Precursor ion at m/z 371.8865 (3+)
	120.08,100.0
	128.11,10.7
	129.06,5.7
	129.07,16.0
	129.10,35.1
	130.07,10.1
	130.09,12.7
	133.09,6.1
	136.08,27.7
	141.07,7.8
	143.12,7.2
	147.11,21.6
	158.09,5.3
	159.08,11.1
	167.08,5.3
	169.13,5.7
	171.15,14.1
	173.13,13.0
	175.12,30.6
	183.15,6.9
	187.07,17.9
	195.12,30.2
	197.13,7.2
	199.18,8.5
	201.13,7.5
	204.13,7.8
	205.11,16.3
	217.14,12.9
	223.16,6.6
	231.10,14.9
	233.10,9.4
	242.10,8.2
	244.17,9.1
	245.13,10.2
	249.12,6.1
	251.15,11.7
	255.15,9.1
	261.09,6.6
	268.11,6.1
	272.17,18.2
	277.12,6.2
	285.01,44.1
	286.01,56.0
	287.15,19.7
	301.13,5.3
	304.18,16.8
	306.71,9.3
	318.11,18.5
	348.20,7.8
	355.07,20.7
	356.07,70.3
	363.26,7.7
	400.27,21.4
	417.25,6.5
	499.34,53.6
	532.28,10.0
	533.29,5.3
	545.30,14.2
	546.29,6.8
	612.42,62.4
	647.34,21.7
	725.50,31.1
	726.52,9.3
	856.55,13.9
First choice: AGEMLLVKPR, confident, 99%
PTMs: none
Formula: C49H88N14O13S
Calculated mass: 1112.6376 Da
Mass error: +0.1 ppm
Bond coverage: 8 of 9
Observed mass: 1112.638 Da
Fragment matches: 612.42 y5 | 499.34 y4 | 725.50 y6 | 175.12 y1 | 400.27 y3 | 318.11 int GEM | 272.17 y2 | 129.07 b2 | 856.55 y7 | 306.71 y5^2 | 255.15 y2-NH3 | 363.26 y6^2 | 158.09 y1-NH3

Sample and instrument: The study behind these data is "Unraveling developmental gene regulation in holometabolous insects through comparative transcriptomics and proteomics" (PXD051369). Organism: Bombyx mori. Digested with trypsin. Setup: Orbitrap Exploris 480, HCD.